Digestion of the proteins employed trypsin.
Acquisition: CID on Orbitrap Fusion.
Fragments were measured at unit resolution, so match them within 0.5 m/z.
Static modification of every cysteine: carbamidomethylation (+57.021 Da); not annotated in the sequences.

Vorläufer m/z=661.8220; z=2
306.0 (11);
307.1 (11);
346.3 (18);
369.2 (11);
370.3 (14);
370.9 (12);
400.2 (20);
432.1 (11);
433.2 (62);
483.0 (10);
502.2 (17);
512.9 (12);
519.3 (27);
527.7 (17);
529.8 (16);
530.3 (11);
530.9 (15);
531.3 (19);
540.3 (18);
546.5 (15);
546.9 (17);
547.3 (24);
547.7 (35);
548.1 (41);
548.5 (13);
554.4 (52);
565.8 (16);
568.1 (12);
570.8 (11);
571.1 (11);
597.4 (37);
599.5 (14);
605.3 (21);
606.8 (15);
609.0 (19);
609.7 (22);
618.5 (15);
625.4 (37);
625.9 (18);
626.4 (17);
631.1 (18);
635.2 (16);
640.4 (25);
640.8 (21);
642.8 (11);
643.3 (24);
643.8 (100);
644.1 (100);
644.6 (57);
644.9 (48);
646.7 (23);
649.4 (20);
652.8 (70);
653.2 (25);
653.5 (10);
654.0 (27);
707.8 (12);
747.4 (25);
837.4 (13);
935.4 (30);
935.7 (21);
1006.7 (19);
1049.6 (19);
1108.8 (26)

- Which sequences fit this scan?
  NTTASTSNISGGGR
ID confidence: firm, 99%
Lower-ranked matches: nothing close

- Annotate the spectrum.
  y4 = 346.3, y5 = 433.2, y8 = 747.4, y10 = 935.4, y12 2+ = 554.4, y7-NH3 = 643.3, parent-H2O 2+ = 652.8